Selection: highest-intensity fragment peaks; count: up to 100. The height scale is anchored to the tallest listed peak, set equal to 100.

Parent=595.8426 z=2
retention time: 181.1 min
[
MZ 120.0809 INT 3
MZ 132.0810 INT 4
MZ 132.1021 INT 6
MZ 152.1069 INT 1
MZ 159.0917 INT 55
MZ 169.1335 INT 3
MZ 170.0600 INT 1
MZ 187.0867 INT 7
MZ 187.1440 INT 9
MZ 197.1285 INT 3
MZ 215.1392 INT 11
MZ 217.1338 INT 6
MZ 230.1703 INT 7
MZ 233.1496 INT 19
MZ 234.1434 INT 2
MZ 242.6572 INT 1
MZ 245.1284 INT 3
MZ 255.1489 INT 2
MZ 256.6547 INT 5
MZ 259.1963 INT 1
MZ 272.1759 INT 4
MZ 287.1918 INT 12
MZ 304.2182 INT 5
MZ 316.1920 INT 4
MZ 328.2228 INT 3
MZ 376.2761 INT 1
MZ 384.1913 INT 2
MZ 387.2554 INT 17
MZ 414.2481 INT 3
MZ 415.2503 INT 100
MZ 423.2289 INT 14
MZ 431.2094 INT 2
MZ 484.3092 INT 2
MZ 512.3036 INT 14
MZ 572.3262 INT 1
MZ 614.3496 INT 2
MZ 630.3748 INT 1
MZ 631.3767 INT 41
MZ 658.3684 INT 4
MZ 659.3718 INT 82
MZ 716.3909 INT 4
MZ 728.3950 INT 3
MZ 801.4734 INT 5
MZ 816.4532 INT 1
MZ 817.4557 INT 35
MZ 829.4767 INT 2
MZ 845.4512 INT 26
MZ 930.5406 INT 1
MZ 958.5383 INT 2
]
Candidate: (tmt)-GQPFWLTL (very high, 99%)
Theoretical neutral mass: 1189.6698 Da
Precursor mass error: +0.7 ppm
Matched intensity: 83%
Protein's organism: Homo sapiens
Precursor neutral mass: 1189.671 Da
Cleavage: one end was not made by the enzyme
Peak identities: F immonium = 120.0809, y1 = 132.1021, W immonium = 159.0917, y2-H2O = 215.1392, internal PF-CO = 217.1338, intact tag = 230.1703, y2 = 233.1496, internal PF = 245.1284, a1 = 259.1963, b1 = 287.1918, y3-H2O = 328.2228, a2 = 387.2554, b2 = 415.2503, internal PFW = 431.2094, a3 = 484.3092, b3 = 512.3036, a4 = 631.3767, b4 = 659.3718, a5 = 817.4557, b5 = 845.4512, a6 = 930.5406, b6 = 958.5383

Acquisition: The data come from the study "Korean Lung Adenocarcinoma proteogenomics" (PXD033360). The sample analysed here came from Homo sapiens. Conditions of this sample: material: lung tissue; clinical group: never-smoker lung adenocarcinoma without EGFR or ALK alteration; extract: tryptic peptides, high-pH reversed-phase fraction, global proteome; fraction: 20. For digestion, trypsin was used. How were the spectra acquired? On Q Exactive, using HCD.